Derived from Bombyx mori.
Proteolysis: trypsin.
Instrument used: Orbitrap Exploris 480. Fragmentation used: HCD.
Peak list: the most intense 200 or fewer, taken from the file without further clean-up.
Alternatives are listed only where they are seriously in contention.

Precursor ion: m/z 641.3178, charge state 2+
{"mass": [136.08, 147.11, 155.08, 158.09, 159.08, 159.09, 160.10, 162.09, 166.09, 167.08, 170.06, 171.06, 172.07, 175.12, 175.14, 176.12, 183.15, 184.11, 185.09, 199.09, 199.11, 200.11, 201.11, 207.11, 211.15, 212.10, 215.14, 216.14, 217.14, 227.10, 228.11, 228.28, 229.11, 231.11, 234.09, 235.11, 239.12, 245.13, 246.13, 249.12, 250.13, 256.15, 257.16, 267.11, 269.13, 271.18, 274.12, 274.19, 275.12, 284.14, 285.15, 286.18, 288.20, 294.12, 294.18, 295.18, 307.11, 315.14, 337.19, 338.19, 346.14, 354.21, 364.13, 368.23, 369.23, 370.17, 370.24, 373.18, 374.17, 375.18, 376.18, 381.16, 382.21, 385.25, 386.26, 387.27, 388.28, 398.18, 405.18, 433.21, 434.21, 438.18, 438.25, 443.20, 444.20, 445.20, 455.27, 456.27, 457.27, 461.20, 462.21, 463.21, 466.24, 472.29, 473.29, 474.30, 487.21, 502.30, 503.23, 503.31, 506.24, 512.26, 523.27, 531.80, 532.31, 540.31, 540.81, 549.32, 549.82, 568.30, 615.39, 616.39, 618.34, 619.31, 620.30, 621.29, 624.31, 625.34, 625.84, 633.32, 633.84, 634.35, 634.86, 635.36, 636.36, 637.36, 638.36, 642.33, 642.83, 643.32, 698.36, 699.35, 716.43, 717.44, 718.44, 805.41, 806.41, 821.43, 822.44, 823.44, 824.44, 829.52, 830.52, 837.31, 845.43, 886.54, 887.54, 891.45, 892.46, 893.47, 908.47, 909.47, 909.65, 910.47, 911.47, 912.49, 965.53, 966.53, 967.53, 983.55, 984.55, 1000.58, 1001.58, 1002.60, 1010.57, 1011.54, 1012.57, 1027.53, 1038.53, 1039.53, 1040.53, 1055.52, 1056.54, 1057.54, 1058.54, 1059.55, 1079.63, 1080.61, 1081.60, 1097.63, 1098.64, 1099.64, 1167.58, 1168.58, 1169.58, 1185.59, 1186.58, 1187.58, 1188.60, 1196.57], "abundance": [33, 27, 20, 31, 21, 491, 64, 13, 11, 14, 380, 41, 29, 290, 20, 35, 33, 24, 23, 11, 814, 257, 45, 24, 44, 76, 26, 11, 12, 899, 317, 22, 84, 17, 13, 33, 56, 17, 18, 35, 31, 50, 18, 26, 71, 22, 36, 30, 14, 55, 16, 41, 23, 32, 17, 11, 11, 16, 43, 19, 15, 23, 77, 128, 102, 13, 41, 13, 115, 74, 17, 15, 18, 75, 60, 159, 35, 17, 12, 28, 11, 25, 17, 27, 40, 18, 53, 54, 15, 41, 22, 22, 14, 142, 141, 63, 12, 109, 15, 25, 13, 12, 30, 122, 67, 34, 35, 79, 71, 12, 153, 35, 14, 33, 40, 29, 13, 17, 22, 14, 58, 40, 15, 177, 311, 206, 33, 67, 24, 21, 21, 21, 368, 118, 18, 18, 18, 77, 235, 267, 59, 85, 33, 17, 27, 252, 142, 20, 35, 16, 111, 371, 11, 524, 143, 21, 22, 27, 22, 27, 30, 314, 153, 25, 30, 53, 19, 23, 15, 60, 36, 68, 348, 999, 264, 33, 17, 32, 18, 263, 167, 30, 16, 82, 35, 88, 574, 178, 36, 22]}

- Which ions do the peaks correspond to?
  227.10: b2, 199.11: a2, 159.09: immonium W, 228.11: b2 iso1, 175.12: y1, 200.11: a2 iso1, 635.36: y5, 472.29: y4, 368.23: y3-NH3, 374.17: b3, 908.47: y7, 229.11: b2 iso2, 821.43: y6, 385.25: y3, 1055.52: y8, 160.10: immonium W iso1, 455.27: y4-NH3, 201.11: a2 iso2, 461.20: b4, 176.12: y1 iso1, 136.08: immonium Y, 158.09: y1-NH3, 433.21: a4, 443.20: b4-H2O, 288.20: y2, 462.21: b4 iso1, 271.18: y2-NH3

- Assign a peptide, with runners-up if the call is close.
  PEFSWYSPLR
Estimated confidence: 99%

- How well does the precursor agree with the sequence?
  With a calculated m/z of 641.3168, the error comes to +1.6 ppm.

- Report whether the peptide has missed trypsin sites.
  Missed sites: 0.

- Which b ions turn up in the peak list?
  b2, b3 and b4.